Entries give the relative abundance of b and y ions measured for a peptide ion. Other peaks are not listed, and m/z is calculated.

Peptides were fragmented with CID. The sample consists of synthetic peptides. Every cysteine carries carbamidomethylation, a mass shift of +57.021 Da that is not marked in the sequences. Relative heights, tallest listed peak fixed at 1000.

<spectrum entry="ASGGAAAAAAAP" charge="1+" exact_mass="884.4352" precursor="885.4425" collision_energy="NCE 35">
<m_z>770.379 628.305 557.268 542.293 486.231 415.194 400.219 329.182</m_z>
<int>40 1000 190 10 60 40 20 20</int>
<label>"b11" "b9" "b8" "y7" "b7" "b6" "y5" "y4"</label>
</spectrum>

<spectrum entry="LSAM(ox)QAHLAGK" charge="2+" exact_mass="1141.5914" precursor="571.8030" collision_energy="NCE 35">
<m_z>996.493 942.483 939.472 871.445 868.435 755.350 724.410 618.292 596.352 547.254 525.314 515.261 471.745 436.226 388.255 275.171 204.134</m_z>
<int>125 125 375 125 250 250 375 125 375 750 375 750 1000 250 250 250 125</int>
<label>"b10" "y9" "b9" "y8" "b8" "b7" "y7" "b6" "y6" "b5" "y5" "y10^2" "y9^2" "y8^2" "y4" "y3" "y2"</label>
</spectrum>

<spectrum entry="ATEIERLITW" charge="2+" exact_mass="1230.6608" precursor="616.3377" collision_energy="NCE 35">
<m_z>1059.583 1027.578 930.541 926.531 817.457 813.446 700.362 688.414 580.819 544.261 532.313 530.295 514.293 463.769 419.229 415.219 306.145 302.135 205.097</m_z>
<int>20 320 40 1000 70 120 40 40 30 20 40 30 100 30 50 30 680 20 150</int>
<label>"y8" "b9" "y7" "b8" "y6" "b7" "b6" "y5" "y9^2" "b5" "y4" "y8^2" "b9^2" "b8^2" "y3" "b4" "y2" "b3" "y1"</label>
</spectrum>

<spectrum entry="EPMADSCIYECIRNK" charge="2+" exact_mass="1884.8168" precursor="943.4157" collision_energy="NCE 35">
<m_z>1739.719 1625.676 1528.688 1469.575 1457.651 1342.624 1255.592 1196.460 1095.562 1067.417 982.477 904.354 878.894 830.368 819.414 813.341 764.848 729.329 690.372 671.816 631.239 628.300 544.207 530.341 429.180 417.257</m_z>
<int>32 32 81 16 81 355 97 81 177 32 419 113 1000 258 323 48 113 65 371 871 32 32 48 97 16 129</int>
<label>"b14" "b13" "y12" "b12" "y11" "y10" "y9" "b10" "y8" "b9" "y7" "b8" "y14^2" "y13^2" "y6" "b13^2" "y12^2" "y11^2" "y5" "y10^2" "b6" "y9^2" "b5" "y4" "b4" "y3"</label>
</spectrum>

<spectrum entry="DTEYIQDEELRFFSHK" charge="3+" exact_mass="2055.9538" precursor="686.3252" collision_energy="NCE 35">
<m_z>955.931 920.947 865.357 856.426 774.894 718.352 665.341 654.323 622.272 596.809 532.288 509.188 467.767 346.124 217.082</m_z>
<int>10 750 20 1000 790 580 60 200 80 60 30 90 20 60 30</int>
<label>"b15^2" "y14^2" "b7" "y13^2" "y12^2" "y11^2" "y5" "y10^2" "b5" "y9^2" "y8^2" "b4" "y7^2" "b3" "b2"</label>
</spectrum>